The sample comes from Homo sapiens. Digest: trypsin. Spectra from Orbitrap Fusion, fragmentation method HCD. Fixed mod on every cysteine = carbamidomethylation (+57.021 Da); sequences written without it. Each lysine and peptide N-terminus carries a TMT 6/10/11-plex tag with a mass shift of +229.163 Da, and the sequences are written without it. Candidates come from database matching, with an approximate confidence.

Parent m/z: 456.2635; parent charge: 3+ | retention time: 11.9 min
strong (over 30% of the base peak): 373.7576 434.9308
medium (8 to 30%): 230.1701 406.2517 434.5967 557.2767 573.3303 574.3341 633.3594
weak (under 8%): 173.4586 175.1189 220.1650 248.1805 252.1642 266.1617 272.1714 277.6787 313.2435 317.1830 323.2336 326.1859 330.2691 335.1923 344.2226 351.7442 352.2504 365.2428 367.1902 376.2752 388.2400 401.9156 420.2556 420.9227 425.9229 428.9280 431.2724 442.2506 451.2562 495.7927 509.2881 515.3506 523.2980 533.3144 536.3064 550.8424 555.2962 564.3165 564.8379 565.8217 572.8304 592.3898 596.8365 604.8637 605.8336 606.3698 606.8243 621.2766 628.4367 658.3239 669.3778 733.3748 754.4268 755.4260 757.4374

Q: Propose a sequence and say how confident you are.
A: M[+15.9949]EDTLKR
Probability: 98%

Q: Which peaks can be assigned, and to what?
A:
434.93	p-CH4SO+++
373.76	y4++
557.28	b3-CH4SO
230.17	intact tag
175.12	y1
515.35	y2-NH3
495.79	y6++
431.27	y5++
658.32	b4-CH4SO
621.28	b3
442.25	b2-CH4SO
323.23	y3++
596.84	b6++
628.44	y3-NH3
365.24	y4-NH3++

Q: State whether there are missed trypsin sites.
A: n = 1; after K6.

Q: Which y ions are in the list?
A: y1, y3, y4, y5 and y6.